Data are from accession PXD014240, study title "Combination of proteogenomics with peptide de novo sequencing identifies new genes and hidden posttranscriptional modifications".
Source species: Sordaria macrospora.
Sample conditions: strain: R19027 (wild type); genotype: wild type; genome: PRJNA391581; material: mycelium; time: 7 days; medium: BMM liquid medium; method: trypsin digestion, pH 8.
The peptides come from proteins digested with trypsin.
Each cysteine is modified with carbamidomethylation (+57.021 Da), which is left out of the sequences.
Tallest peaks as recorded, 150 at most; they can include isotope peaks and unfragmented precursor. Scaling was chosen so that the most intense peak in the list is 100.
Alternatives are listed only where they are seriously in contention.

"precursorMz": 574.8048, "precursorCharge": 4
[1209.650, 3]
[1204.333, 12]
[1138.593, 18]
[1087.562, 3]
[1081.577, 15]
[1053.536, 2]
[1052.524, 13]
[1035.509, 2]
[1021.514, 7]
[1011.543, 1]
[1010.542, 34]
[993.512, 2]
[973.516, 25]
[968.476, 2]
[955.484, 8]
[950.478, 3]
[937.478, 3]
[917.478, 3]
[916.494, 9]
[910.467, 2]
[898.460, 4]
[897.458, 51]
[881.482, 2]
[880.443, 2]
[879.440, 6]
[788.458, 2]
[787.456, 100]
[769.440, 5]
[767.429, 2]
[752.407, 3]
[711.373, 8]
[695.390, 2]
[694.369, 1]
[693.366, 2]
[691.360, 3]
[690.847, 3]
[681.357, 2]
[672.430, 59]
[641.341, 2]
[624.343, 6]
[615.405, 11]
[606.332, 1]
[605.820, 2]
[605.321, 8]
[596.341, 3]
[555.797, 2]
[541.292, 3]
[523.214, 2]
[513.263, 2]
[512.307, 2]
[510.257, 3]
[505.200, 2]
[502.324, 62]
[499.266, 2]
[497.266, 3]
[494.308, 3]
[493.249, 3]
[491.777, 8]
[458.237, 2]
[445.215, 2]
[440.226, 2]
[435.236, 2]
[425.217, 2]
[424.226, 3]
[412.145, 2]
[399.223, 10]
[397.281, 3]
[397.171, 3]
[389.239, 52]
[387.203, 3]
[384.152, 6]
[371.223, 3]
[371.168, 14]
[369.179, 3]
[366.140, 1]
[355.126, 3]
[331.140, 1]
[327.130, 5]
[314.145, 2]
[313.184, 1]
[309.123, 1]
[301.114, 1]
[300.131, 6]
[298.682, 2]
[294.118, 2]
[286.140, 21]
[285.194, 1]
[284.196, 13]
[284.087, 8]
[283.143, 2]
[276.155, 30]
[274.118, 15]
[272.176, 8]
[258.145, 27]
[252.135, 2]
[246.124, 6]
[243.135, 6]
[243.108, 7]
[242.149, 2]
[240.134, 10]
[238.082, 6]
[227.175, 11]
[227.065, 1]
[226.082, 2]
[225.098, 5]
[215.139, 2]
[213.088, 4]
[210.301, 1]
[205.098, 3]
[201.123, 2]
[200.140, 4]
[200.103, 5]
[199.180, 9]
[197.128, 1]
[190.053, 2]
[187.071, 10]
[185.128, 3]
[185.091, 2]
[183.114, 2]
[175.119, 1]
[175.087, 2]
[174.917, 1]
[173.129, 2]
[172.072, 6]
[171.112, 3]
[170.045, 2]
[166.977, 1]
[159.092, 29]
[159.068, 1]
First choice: AKSHSISWIAGANGEDGLLLEK (secure)
PTMs: none | Formula: C101H162N28O33 | Monoisotopic mass: 2295.1859 Da | Mass error: +1.8 ppm | Matched intensity: 78% | Bond coverage: 17 of 21 | From protein: Probable dipeptidyl-aminopeptidase B (SMACR_05958, A0A8S8ZUQ2) | Position in protein: 171-192 | Organism: Sordaria macrospora | Measured neutral mass: 2295.190 Da | Order not fixed by the main ion series: A1-K2, S3-H4, S5-I6, E21-K22
Fragment matches: 787.46 -> y(7); 502.32 -> y(4); 672.43 -> y(6); 389.24 -> y(3); 897.46 -> b(8); 1010.54 -> b(9); 276.16 -> y(2); 159.09 -> immonium W; 258.15 -> y(2)-H2O; 973.52 -> y(9); 286.14 -> internal DGL; 1138.59 -> b(11); 274.12 -> internal SW; 1081.58 -> b(10); 284.20 -> internal GLL; 227.18 -> internal LL; 615.41 -> y(5); 187.07 -> internal GE; 399.22 -> internal DGLL; 199.18 -> internal LL-CO; 916.49 -> y(8); 711.37 -> b(7); 605.32 -> b(12) 2+; 243.11 -> internal GAN; 624.34 -> b(6); 300.13 -> internal GANG; 172.07 -> internal NG; 879.44 -> b(8)-H2O; 246.12 -> internal SW-CO; 243.14 -> internal LE; 200.10 -> internal AGA; 225.10 -> internal SH; 769.44 -> y(7)-H2O; 200.14 -> b(2); 898.46 -> b(8) iso1; 387.20 -> internal ISW; 691.36 -> y(14)-H2O 2+; 690.85 -> b(14) 2+; 1209.65 -> b(12); 1087.56 -> y(10); 397.28 -> internal GLLL; 185.13 -> internal IA; 171.11 -> internal GL; 497.27 -> b(9)-NH3 2+; 493.25 -> b(5)-H2O; 541.29 -> b(10) 2+; 424.23 -> b(4); 371.22 -> y(3)-H2O; 693.37 -> b(7)-H2O; 993.51 -> b(9)-NH3; 880.44 -> b(8)-H2O iso1; 173.13 -> internal SI-CO; 788.46 -> y(7) iso1; 425.22 -> internal SHSI; 215.14 -> internal LE-CO; 458.24 -> internal SWIA; 314.15 -> internal AGAN; 242.15 -> internal IAG; 183.11 -> b(2)-NH3; 201.12 -> internal SI; 605.82 -> b(12) 2+ iso1; 440.23 -> b(8)-H2O 2+; 313.18 -> internal IAGA; 1011.54 -> b(9) iso1; 301.11 -> internal NGE; 694.37 -> b(7)-H2O iso1